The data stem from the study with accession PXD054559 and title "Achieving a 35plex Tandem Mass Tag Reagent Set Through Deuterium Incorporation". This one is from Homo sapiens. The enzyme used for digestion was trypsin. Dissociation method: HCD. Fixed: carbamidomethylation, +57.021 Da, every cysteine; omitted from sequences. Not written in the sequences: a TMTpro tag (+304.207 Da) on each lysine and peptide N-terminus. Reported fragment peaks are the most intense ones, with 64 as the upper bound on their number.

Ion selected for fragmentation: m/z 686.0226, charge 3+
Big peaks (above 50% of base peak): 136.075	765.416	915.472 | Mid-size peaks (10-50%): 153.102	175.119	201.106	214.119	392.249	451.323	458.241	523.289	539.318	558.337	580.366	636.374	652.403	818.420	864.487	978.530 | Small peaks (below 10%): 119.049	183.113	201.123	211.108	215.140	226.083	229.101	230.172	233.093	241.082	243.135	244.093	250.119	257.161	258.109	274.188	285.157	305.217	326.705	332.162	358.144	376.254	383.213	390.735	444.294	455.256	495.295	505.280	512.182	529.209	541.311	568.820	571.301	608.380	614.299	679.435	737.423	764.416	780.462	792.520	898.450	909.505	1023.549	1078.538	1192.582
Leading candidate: SMLEVNYPMENGIVR
Posterior probability: 0.99
PTMs: only the fixed ones
Formula: C83[13C]7H147N21[15N]2O27S2
Calculated mass: 2055.0454 Da
Error: +0.3 ppm
Explained intensity: 75%
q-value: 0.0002
Protein match: Actin-related protein 2 (ACTR2, P61160)
Location: 66-80
Organism: Homo sapiens
Precursor neutral mass: 2055.046 Da
Order not fixed by the main ion series: M9-E10, G12-I13
Fragment ions: 136.075: Y immonium | 765.416: b4 | 915.472: y8 | 523.289: b2 | 636.374: b3 | 175.119: y1 | 558.337: y5 | 392.249: b1 | 818.420: y7 | 201.106: int. PM-CO | 458.241: y8++ | 214.119: int. VN | 978.530: b6 | 864.487: b5 | 229.101: int. PM | 358.144: int. PME | 444.294: y4 | 243.135: int. LE | 737.423: a4 | 608.380: a3 | 257.161: y2-NH3 | 274.188: y2 | 495.295: a2 | 1078.538: y9 | 226.083: int. EN-H2O | 305.217: intact tag | 505.280: b2-H2O | 541.311: y5-NH3 | 529.209: int. PMENG | 285.157: int. NGI | 244.093: int. EN | 1192.582: y10 | 898.450: y8-NH3 | 215.140: int. LE-CO